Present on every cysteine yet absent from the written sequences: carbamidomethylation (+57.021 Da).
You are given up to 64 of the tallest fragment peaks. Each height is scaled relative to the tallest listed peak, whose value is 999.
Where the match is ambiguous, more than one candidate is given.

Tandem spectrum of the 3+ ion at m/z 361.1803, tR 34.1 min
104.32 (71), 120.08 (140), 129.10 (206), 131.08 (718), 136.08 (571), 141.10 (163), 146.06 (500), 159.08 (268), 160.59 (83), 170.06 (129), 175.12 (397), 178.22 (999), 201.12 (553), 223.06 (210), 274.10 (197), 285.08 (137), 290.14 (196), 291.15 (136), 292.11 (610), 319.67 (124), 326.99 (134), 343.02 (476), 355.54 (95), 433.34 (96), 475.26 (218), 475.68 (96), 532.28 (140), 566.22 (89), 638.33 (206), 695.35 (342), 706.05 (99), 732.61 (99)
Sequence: SADLYK(gg)DR (0.99)
Modifications: a diglycine remnant of ubiquitin on K6
Elemental formula: C45H72N14O17
Monoisotopic mass: 1080.5200 Da
Mass error: -0.8 ppm
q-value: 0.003
Organism: Homo sapiens
Peak annotations: a2 = 131.08, immonium Y = 136.08, b2 = 159.08, y1 = 175.12, b3 = 274.10, y2 = 290.14, y3 = 532.28, y4 = 695.35

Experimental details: The sample comes from Homo sapiens. The sample: strain: HEK293T; material: cells; genotype: mysterin RING finger mutant (H4014N) overexpression; extract: K-ε-GG ubiquitin remnant peptide enrichment. Proteins were subjected to digestion with trypsin. Spectra were acquired by HCD fragmentation; the instrument was Orbitrap Fusion Lumos.